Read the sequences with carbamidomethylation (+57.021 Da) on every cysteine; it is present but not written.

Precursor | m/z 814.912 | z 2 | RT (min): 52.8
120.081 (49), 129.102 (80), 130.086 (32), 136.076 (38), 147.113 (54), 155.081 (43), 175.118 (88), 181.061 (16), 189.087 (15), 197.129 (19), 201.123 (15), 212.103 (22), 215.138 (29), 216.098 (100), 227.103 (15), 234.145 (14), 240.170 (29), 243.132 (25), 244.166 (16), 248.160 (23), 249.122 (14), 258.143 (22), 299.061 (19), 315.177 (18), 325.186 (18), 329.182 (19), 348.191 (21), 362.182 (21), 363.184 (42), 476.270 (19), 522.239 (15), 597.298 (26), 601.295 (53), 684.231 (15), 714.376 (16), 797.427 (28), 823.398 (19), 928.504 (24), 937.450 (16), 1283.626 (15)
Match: SQLENETLLHTDTK, 99%
Modified residues: none
Matched intensity: 39%
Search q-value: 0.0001
Species: Schistosoma mansoni
Observed mass: 1627.809 Da
Stretches of unproven order: S1-Q2, E4-E6, T7-L8, H10-T11
Identified fragments: 129.10 = y1-H2O+, 130.09 = y1-NH3+, 147.11 = y1+, 216.10 = b2+, 248.16 = y2+, 329.18 = b3+, 363.18 = y3+, 601.30 = y5+, 714.38 = y6+, 928.50 = y8+, 1283.63 = y11-NH3+

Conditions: Derived from Schistosoma mansoni. Sample conditions: material: male head; time: adult, 45 days after mouse infection; sex: male. Digestion enzyme: trypsin.